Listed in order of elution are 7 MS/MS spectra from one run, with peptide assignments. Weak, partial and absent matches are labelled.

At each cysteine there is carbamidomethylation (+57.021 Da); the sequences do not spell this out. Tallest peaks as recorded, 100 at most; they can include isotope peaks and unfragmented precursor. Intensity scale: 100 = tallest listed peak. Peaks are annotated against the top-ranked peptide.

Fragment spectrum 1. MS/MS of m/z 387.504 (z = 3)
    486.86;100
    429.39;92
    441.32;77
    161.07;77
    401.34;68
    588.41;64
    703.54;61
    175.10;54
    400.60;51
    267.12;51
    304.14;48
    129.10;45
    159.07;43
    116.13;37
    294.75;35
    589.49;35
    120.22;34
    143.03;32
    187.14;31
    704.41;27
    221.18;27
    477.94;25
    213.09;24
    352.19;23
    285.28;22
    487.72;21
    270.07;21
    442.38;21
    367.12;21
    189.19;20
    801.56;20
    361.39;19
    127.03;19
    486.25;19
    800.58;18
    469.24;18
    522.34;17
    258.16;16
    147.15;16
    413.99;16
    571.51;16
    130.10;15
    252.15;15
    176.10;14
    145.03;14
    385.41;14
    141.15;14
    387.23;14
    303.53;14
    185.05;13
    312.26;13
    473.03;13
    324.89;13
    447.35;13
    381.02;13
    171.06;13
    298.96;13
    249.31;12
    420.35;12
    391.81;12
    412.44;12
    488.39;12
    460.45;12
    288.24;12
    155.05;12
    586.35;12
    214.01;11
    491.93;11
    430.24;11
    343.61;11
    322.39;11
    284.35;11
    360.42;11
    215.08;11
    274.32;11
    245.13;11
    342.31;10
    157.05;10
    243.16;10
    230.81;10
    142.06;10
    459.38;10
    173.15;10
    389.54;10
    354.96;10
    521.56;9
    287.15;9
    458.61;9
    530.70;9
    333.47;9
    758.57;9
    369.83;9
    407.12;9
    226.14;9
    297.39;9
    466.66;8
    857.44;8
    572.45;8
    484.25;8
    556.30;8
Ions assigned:
120.22	immonium F
161.07	a2
175.10	y1
189.19	b2
294.75	y4 2+
304.14	y2 or b3
400.60	y6 2+
429.39	y7 2+ or b8 2+
441.32	y3
442.38	y3 iso1
486.86	y8 2+
588.41	y4
703.54	y5
704.41	y5 iso1
857.44	y7 or b8
Rank 1: TSN[Deamidated]GPDFHER
Estimated probability: 0.90

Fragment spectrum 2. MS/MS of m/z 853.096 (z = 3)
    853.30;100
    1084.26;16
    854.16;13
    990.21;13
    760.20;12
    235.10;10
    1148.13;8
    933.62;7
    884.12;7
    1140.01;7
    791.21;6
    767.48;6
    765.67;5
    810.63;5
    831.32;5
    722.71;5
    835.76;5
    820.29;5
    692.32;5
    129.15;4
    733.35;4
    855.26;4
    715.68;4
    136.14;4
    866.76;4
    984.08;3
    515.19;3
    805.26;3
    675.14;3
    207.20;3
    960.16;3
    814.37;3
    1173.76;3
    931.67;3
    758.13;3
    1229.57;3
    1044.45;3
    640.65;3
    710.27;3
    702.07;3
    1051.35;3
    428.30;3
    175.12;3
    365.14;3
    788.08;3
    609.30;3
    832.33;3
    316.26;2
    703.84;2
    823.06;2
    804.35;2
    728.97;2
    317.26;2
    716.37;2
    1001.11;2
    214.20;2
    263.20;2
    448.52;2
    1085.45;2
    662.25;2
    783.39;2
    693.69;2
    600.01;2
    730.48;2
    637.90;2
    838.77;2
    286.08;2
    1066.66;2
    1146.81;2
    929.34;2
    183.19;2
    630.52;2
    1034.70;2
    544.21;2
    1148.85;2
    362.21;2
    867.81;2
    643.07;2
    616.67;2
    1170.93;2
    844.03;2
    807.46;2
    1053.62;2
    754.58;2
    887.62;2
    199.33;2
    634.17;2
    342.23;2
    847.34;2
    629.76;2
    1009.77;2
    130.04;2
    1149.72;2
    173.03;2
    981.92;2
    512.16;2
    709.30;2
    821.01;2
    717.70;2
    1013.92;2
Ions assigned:
129.15	y1-H2O
136.14	immonium Y
235.10	a2
263.20	b2
692.32	b6
722.71	y12 2+
760.20	y20-NH3 3+ or y20-H2O 3+
765.67	y20 3+
791.21	y13 2+
814.37	y7
884.12	y15 2+
933.62	y16 2+
990.21	y17 2+
1044.45	y9
1084.26	y19 2+
1148.13	y20 2+
1173.76	y10
1229.57	y21 2+
Rank 1: VYQGMIVGEHNREN[Deamidated]DLEVNVLK
Estimated probability: 0.50
Other candidates: VYQGMIVGEHNRENDLEVN[Deamidated]VLK (0.35); VYQGMIVGEHN[Deamidated]RENDLEVNVLK (0.05)

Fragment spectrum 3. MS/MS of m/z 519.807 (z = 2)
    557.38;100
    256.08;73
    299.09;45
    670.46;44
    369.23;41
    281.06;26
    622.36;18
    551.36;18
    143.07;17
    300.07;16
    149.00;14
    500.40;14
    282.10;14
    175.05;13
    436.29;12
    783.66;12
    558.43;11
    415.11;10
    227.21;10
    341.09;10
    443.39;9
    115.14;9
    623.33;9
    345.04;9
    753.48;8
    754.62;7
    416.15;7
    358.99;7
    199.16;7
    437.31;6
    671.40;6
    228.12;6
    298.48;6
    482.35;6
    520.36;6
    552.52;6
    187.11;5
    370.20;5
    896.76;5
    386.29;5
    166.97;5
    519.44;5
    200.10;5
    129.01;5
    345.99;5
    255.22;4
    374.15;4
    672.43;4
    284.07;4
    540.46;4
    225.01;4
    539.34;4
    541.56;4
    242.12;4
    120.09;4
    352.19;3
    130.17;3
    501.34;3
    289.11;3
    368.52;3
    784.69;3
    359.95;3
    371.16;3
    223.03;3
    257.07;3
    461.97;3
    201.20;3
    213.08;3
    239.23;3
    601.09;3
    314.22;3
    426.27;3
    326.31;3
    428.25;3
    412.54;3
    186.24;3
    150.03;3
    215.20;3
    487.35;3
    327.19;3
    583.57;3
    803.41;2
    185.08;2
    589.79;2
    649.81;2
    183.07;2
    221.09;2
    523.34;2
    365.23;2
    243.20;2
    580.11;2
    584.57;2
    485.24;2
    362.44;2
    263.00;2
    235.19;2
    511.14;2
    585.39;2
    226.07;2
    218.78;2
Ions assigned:
115.14	a1
143.07	b1
175.05	y1
256.08	b2
289.11	y2
369.23	b3
370.20	b3 iso1
386.29	y3
443.39	y4
500.40	y5
501.34	y5 iso1
557.38	y6
558.43	y6 iso1
670.46	y7
671.40	y7 iso1
783.66	y8
784.69	y8 iso1
Rank 1: [Carbamyl]-VIILGGGPNR
Estimated probability: 0.85
Other candidates: another sequence or form (0.15)

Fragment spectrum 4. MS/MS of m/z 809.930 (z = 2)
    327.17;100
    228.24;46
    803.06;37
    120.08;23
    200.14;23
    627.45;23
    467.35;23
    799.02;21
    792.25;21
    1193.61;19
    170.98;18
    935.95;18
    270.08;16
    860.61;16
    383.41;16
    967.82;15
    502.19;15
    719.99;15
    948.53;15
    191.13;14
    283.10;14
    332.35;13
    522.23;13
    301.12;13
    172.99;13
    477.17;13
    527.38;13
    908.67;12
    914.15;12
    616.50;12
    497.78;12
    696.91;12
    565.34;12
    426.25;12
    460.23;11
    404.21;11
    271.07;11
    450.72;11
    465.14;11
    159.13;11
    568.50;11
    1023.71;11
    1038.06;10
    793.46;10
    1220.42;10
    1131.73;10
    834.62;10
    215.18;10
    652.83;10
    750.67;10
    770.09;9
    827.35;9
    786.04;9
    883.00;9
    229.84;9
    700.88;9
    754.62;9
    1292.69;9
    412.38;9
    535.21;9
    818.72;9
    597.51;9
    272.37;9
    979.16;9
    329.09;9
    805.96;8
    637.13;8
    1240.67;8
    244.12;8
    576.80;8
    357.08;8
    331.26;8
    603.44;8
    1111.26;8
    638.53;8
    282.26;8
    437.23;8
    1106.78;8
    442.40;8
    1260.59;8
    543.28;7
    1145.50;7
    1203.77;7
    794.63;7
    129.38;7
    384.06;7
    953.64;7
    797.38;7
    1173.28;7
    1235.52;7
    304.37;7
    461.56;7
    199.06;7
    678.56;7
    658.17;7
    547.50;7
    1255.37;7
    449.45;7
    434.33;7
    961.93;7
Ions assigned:
120.08	immonium F
200.14	a2
228.24	b2
327.17	b3
426.25	b4
547.50	y5-H2O
565.34	y5
597.51	y12 2+
627.45	b6
750.67	y7
1193.61	y12
1292.69	y13
Rank 1: [Carbamyl]-ALVVNSGNANAFTGLK
Estimated probability: 0.40
Other candidates: another sequence or form (0.60)

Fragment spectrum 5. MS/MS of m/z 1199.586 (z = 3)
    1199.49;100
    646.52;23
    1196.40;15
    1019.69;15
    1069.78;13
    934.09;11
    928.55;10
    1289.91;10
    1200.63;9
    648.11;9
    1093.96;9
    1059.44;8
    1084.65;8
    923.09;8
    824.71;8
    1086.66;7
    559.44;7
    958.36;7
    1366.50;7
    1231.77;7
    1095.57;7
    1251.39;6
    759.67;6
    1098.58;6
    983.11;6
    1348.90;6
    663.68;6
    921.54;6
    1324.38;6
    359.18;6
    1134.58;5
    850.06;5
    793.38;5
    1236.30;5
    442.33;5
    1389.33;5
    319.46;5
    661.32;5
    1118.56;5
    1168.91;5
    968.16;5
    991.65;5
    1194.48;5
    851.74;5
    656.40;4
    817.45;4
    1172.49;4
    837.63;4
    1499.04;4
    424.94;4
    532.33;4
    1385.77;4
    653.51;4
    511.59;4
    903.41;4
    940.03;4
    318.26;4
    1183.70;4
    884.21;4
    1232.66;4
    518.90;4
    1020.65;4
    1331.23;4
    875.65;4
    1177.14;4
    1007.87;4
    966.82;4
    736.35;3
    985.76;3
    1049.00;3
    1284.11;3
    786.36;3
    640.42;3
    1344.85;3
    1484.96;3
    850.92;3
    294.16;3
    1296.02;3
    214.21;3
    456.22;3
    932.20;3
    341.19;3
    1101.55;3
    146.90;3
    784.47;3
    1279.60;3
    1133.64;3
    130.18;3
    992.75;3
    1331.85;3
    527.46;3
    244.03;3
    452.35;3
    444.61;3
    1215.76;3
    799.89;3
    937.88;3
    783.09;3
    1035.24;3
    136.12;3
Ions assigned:
136.12	immonium Y
319.46	y3
646.52	y6
656.40	b6
793.38	y7
921.54	y9
1019.69	b9
1020.65	b9 iso1
1084.65	y10
1133.64	y21 2+
1215.76	b11
1231.77	y11
1232.66	y11 iso1
1344.85	y12
1499.04	b14
Rank 1: LEREGAVTYPVDAPDQPGNEIIFYAGFPTESGR with an M+1 precursor
Estimated probability: 0.90
Other candidates: LEREGAVTYPVDAPDQPGN[Deamidated]EIIFYAGFPTESGR (0.05)

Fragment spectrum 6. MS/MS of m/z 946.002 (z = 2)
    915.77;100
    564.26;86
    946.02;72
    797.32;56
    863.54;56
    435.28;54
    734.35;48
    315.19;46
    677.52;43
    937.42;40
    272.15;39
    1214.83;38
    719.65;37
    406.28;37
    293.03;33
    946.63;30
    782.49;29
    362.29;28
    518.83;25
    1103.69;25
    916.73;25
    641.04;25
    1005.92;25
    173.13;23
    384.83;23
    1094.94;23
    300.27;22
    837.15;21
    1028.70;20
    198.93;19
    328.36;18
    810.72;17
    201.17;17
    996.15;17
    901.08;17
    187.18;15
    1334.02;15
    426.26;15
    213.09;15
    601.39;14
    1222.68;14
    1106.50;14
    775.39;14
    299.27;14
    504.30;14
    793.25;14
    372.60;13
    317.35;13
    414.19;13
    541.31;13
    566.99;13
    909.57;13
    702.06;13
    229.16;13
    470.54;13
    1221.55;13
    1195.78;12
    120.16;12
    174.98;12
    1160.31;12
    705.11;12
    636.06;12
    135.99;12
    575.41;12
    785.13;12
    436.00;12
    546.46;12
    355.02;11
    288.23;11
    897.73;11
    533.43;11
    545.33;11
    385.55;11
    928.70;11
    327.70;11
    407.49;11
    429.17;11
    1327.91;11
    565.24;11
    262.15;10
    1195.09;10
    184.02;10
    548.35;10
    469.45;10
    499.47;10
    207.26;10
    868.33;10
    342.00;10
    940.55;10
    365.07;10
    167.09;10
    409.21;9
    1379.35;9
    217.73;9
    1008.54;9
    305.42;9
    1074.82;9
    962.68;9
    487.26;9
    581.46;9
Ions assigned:
135.99	immonium Y
201.17	y2-NH3
272.15	b2
315.19	y3
414.19	y4
435.28	b3
533.43	y5-H2O
564.26	b4
565.24	b4 iso1
677.52	b5
734.35	b6
810.72	y15 2+
863.54	b7
915.77	y9
916.73	y9 iso1
937.42	precursor-H2O 2+
1028.70	y10
1214.83	y12
1327.91	y13
Rank 1: [Carbamyl]-DLYELGEIPPLGHVPAK
Estimated probability: 0.90

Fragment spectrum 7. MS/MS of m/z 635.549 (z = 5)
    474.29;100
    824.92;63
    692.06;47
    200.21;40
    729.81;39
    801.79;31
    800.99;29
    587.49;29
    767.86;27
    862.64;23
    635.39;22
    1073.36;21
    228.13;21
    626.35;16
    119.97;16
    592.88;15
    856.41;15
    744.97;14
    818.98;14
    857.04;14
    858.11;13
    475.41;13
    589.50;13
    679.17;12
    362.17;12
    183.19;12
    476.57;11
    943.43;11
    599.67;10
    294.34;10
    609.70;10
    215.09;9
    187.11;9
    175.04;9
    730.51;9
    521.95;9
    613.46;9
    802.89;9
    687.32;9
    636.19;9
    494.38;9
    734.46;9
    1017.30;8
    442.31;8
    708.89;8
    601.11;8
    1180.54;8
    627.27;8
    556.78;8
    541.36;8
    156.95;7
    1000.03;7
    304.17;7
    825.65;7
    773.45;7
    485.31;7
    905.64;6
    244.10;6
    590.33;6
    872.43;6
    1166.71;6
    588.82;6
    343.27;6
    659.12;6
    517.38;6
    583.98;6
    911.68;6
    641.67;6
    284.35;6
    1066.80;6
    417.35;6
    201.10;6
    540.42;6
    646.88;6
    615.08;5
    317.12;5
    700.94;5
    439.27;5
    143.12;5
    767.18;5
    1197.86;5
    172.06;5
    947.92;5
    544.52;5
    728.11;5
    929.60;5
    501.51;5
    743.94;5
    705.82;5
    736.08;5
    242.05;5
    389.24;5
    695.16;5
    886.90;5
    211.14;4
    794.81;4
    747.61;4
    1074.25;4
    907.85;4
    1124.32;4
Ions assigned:
119.97	immonium F
175.04	y1
200.21	a2
211.14	b2-NH3
228.13	b2
294.34	y5 2+
304.17	y2
343.27	b3
417.35	y3
442.31	b4
474.29	y4
475.41	y4 iso1
587.49	y5
589.50	b5
590.33	b5 iso1
592.88	y15 3+
599.67	y11 2+ or b11 2+
692.06	y18 3+ or b18 3+
729.81	y19 3+
773.45	b7
800.99	y21 3+
824.92	y22 3+
856.41	y8 or b8-H2O
Rank 1: NLDVFLATILPAERERHPDEVGLLGLER with an M+1 precursor
Estimated probability: 0.99

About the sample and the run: The sample material stems from Methylorubrum extorquens PA1. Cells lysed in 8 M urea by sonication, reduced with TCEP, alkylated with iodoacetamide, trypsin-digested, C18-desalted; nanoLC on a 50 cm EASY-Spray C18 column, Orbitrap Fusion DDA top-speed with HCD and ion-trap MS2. Conditions of this sample: strain: PA1; material: bacterial cells. Peptides were produced with trypsin as the protease. Spectra were acquired by HCD fragmentation; the instrument was Orbitrap Fusion. Fragment masses are of low resolution, good to about 0.5 m/z.